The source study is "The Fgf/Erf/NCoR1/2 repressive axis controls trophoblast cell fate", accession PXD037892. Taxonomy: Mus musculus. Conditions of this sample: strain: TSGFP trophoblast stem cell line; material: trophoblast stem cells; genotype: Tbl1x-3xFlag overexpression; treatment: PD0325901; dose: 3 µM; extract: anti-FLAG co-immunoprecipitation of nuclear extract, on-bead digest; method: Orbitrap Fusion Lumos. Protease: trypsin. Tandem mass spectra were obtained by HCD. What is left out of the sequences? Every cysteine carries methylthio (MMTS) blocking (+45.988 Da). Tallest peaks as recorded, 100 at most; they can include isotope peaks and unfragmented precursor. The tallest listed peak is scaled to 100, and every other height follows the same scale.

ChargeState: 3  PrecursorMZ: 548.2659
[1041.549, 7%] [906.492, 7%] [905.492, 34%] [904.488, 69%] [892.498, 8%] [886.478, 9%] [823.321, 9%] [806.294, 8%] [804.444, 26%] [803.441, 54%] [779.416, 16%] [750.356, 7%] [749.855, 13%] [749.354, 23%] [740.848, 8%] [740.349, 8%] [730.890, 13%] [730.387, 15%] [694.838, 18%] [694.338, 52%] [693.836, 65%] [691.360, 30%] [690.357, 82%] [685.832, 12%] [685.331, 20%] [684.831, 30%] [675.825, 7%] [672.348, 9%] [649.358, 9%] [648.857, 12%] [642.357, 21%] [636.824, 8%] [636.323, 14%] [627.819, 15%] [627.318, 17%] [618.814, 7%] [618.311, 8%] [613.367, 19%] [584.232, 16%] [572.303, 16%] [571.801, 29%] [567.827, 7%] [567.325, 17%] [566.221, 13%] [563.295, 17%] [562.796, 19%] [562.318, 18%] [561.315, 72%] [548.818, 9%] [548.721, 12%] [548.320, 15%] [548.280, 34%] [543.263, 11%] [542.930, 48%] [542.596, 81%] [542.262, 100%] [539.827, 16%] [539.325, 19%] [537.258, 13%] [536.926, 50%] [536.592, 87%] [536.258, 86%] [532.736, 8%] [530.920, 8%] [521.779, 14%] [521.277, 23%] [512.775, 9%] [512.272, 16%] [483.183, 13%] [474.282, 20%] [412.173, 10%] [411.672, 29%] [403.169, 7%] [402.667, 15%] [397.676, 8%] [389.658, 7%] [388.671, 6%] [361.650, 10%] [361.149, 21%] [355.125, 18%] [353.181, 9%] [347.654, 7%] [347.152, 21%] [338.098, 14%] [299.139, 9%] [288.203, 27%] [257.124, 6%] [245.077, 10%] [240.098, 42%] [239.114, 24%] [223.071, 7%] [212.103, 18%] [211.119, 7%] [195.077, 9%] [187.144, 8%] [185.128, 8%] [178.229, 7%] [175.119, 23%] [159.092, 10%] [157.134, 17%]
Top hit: QQDETHTLESWLR
Estimated confidence: very strong
Other contenders: -
Chemical formula: C70H107N21O25
Monoisotopic mass: 1641.7747 Da
Precursor error: +0.7 ppm
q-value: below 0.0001
Source protein: Testis-expressed protein 10 (Tex10, Q3URQ0)
Protein positions: 371-383
Measured neutral mass: 1641.776 Da
Order taken from the database: none
Fragment annotation: 542.262 precursor-H2O+++, 690.357 y5, 542.596 precursor-H2O+++ isotope, 561.315 y4, 904.488 y7, 693.836 y11++, 803.441 y6, 694.338 y11++ isotope, 542.930 precursor-H2O+++ 2nd isotope, 240.098 b2-NH3, 905.492 y7 isotope, 691.360 y5 isotope, 684.831 y11-H2O++, 411.672 b7-H2O++, 571.801 y9++, 288.203 y2, 804.444 y6 isotope, 239.114 b2-H2O, 175.119 y1, 749.354 y12-NH3++, 521.277 y8++, 361.149 b6-H2O++, 685.331 y11-H2O++ isotope, 474.282 y3, 562.796 y9-H2O++, 694.838 y11++ 2nd isotope, 562.318 y4 isotope, 355.125 b3-NH3, 627.318 y10-H2O++, 563.295 y9-H2O++ isotope, 572.303 y9++ isotope, 584.232 b5-H2O, 512.272 y8-H2O++, 627.819 y10-H2O++ isotope, 521.779 y8++ isotope, 636.323 y10++, 483.183 b4-H2O, 749.855 y12-NH3++ isotope, 685.832 y11-H2O++ 2nd isotope, 543.263 precursor-H2O+++ 3rd isotope, 245.077 internal DE, 159.092 imm W, 412.173 b7-H2O++ isotope, 361.650 b6-H2O++ isotope, 823.321 b7-NH3, 672.348 y5-H2O, 886.478 y7-H2O, 512.775 y8-H2O++ isotope, 636.824 y10++ isotope, 532.736 b9-H2O++, 750.356 y12-NH3++ 2nd isotope, 906.492 y7 2nd isotope, 1041.549 y8, 257.124 b2